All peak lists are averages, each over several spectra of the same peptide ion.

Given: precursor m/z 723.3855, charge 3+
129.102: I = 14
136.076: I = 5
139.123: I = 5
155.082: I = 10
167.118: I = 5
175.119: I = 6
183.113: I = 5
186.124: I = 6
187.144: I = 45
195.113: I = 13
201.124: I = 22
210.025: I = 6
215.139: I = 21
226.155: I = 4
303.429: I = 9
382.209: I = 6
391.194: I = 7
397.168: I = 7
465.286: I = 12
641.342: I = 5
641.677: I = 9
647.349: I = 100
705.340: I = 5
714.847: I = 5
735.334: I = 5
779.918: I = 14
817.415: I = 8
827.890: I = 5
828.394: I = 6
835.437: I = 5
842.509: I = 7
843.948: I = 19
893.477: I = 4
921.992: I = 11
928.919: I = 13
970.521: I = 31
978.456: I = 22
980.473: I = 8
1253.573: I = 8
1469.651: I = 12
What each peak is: 175.12 (y(1)) | 201.12 (a(2)) | 382.21 (internal PGVQ) | 465.29 (y(8)²⁺) | 647.35 (y(18)³⁺) | 779.92 (y(14)²⁺) | 835.44 (y(15)-NH3²⁺) | 843.95 (y(15)²⁺) | 893.48 (y(16)²⁺) | 921.99 (y(17)²⁺) | 970.52 (y(18)²⁺)
First choice: EVPGVQLTNEGDNRKGVSIR - fairly high
Calculated monoisotopic mass: 2167.1345 Da
Share of listed intensity explained: 45%
Bonds covered: 7 of 19
Order taken from the database: E1-V2, L7-D12, N13-I19

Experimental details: The sample was prepared from Escherichia coli. Spectra were acquired by HCD fragmentation.